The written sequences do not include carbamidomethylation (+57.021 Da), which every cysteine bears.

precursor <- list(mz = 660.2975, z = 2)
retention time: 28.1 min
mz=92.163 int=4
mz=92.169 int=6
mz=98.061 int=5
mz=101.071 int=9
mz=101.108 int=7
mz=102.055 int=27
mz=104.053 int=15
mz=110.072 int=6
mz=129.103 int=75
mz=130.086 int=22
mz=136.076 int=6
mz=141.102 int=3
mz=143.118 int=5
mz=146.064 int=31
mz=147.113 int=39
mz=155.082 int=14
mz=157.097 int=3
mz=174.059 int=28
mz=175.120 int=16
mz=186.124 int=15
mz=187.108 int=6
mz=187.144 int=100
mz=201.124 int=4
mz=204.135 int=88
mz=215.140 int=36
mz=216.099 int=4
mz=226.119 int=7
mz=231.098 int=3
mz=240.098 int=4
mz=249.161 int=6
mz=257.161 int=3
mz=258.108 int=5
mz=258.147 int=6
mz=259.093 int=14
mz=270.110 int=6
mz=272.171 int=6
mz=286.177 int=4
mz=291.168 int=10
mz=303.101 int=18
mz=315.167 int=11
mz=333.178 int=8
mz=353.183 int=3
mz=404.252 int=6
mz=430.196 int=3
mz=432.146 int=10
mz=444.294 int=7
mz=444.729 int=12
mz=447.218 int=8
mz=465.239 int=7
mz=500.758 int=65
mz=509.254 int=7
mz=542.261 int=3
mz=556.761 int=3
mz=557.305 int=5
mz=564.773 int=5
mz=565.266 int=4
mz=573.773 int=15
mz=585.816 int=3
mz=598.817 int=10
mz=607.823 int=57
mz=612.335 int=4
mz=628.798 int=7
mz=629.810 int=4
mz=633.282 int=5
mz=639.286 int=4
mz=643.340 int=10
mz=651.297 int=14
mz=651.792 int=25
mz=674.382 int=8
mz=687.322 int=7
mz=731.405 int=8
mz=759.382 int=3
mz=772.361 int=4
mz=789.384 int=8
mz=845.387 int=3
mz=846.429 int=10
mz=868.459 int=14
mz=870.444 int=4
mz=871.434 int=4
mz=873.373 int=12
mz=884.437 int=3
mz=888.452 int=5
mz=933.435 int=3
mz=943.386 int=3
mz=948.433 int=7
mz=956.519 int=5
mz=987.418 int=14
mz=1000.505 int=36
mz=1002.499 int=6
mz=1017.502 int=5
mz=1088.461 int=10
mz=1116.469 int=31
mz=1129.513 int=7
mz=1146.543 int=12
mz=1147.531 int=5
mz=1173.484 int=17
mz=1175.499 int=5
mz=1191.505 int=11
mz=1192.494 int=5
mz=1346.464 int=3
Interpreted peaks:
147.113  y1 +K
204.135  y2 +G
333.178  y3 +E
447.218  y4 +N
633.282  y6 +GE
789.384  y7 +R
888.452  y8 +V
444.729  y8++
1017.502  y9 +E
509.254  y9++
1146.543  y10 +E
573.773  y10++
174.059  b1 +(+42.01)-M
303.101  b2 +E
432.146  b3 +E
687.322  b5 +VR
873.373  b7 +GE
987.418  b8 +N
1116.469  b9 +E
1173.484  b10 +G
129.103  y1-H2O
130.086  y1-NH3
186.124  y2-H2O
187.108  y2-NH3
315.167  y3-H2O
430.196  y4-NH3
772.361  y7-NH3
870.444  y8-H2O
871.434  y8-NH3
1129.513  y10-NH3
564.773  y10-H2O++
565.266  y10-NH3++
146.064  a1
845.387  a7
651.297  prec-H2O++
651.792  prec-NH3++
101.108  immonium K
102.055  immonium E
104.053  immonium M
Proposed sequence: (+42.01)-MEEVRGENEGK
Confidence: very strong, 99%
Calculated mass: 1318.5823 Da
Mass error: -1.4 ppm
Share of listed intensity explained: 50%
Bonds covered: 9 of 10
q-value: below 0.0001

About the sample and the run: Sample species: Mus musculus. Experimental condition: material: brain tryptic digest; dose: 100 ng peptide injected. Peptides were generated by digestion with trypsin. Mass spectrometer: Q Exactive. Fragmentation method: HCD.